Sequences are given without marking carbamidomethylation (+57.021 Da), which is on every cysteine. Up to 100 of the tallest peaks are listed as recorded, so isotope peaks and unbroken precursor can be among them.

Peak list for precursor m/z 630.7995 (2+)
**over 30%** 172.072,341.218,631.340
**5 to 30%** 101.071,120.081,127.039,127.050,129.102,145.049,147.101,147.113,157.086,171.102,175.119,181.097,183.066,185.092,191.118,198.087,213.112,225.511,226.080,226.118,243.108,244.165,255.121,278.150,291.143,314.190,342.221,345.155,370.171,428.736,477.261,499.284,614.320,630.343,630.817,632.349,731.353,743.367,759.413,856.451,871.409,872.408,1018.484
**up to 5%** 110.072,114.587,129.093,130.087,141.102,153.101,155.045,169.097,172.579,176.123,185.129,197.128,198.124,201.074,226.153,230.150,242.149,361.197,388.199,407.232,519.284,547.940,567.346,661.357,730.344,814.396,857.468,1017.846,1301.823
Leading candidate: GNAFGAEDSAPPK
Match confidence: 0.99
Formula: C54H81N15O20 | Monoisotopic mass: 1259.5782 Da | Precursor mass error: +4.9 ppm | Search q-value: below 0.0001 | Order not shown by the fragments: G1-N2, S9-A10
Fragment ions:
imm(F): 120.08
y(1)-18: 129.10
y(1)-17: 130.09
y(1): 147.11
b(2)-17: 155.05
b(2): 172.07
b(3)-17: 226.08
y(2)-18: 226.15
b(3): 243.11
y(2): 244.17
y(3): 341.22
y(3) isotope: 342.22
y(5): 499.28
y(6): 614.32
y(7): 743.37
y(8): 814.40
y(9): 871.41
y(9) isotope: 872.41
y(10): 1018.48

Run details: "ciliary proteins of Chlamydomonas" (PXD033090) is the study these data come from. Derived from Chlamydomonas reinhardtii. The sample: strain: 21gr (CC-1690, mt+); genotype: wild type; material: cilia. Proteolysis: trypsin. Peptides were fragmented with HCD and the spectra were recorded on Q Exactive HF.